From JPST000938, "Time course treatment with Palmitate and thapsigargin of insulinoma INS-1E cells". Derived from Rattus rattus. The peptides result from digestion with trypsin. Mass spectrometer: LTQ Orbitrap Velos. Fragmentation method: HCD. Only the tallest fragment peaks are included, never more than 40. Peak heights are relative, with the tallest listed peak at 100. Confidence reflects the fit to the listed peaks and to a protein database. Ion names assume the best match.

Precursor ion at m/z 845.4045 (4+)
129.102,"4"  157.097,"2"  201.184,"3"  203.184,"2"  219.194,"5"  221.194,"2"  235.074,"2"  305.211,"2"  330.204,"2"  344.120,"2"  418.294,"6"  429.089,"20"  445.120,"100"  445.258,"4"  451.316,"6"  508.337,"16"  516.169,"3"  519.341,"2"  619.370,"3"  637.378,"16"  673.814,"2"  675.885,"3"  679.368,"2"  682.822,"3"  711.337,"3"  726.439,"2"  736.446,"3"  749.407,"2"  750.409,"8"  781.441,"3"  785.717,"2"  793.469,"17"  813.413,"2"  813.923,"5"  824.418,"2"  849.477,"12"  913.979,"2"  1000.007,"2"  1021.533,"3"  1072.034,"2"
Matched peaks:
| m/z | ion |
|---|---|
| 451.32 | y1 +K(itraq8) |
| 508.34 | y2 +G |
| 637.38 | y3 +E |
| 736.45 | y4 +V |
| 793.47 | y5 +G |
| 418.29 | b1 +(itraq8)-L |
| 519.34 | b2 +T |
| 679.37 | b3 +C(cam) |
| 750.41 | b4 +A |
| 849.48 | b5 +V |
| 1021.53 | b7 +GD |
| 619.37 | y3-H2O |
| 344.12 | int DGGN |
| 305.21 | intact tag |
Assignment: (itraq8)-LTC(cam)AVGDGGNDVSM(ox)IQESDC(cam)GVGVEGK(itraq8)
Match probability: 90%
Modified residues: an iTRAQ 8-plex tag on the N-terminus, carbamidomethylation on C3, oxidation on M14, carbamidomethylation on C20 and an iTRAQ 8-plex tag on K27 | Formula: C123[13C]14H228N38[15N]2O52S3 | Theoretical neutral mass: 3377.5999 Da